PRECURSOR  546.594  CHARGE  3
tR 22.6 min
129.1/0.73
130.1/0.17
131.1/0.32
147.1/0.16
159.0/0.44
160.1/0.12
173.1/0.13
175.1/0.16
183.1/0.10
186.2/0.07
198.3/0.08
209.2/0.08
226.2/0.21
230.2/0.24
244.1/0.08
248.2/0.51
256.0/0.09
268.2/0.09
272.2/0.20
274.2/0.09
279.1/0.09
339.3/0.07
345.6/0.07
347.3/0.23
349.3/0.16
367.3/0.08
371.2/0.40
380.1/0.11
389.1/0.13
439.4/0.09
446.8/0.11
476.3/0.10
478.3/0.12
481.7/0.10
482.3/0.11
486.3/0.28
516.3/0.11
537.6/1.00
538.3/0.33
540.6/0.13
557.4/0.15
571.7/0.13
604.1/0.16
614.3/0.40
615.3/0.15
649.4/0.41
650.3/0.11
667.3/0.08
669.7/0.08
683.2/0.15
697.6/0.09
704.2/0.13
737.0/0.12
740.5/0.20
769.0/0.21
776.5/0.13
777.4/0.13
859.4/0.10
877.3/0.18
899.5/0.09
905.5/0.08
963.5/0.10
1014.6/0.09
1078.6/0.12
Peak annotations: 147.1 y1 | 248.2 y2 | 347.3 y3 | 557.4 y5 | 279.1 y5(2+) | 614.3 y6 | 963.5 y9 | 482.3 y9(2+) | 1078.6 y10 | 604.1 y11(2+) | 683.2 y13(2+) | 740.5 y14(2+) | 769.0 y15(2+) | 159.0 b2 | 274.2 b3 | 877.3 b9 | 439.4 b9(2+) | 129.1 y1-H2O | 131.1 a2 | 859.4 y8-NH3 or b9-H2O | 615.3 y6 M+1
Leading candidate: TGDGTKDSDM[Oxidation]GPLVTK
Probability correct: 99%
Formula: C66H112N18O28S | Explained intensity: 41% | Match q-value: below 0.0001 | Protein: methylmalonate-semialdehyde dehydrogenase (CoA acylating) (MSMEI_2387, I7FBH2) | Location: 311-326 | Protein's organism: Mycolicibacterium smegmatis | Measured neutral mass: 1636.760 Da | Order not fixed by the main ion series: G4-T5, S8-D9, P12-L13

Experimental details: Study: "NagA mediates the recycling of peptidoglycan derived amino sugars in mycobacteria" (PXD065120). Species: Mycolicibacterium smegmatis. Whole-cell proteomics of Mycobacterium smegmatis wild type and a nagA deletion mutant grown in 7H9 medium to mid-exponential phase. The study asks how loss of the GlcNAc-6-P deacetylase NagA changes cell wall related protein abundance. Sample conditions: material: whole cells; medium: Middlebrook 7H9; time: mid-exponential phase (OD600 0.8); genotype: nagA deletion mutant. Digestion: trypsin. The data come from Orbitrap Fusion. Fragment masses are of low resolution, good to about 0.5 m/z.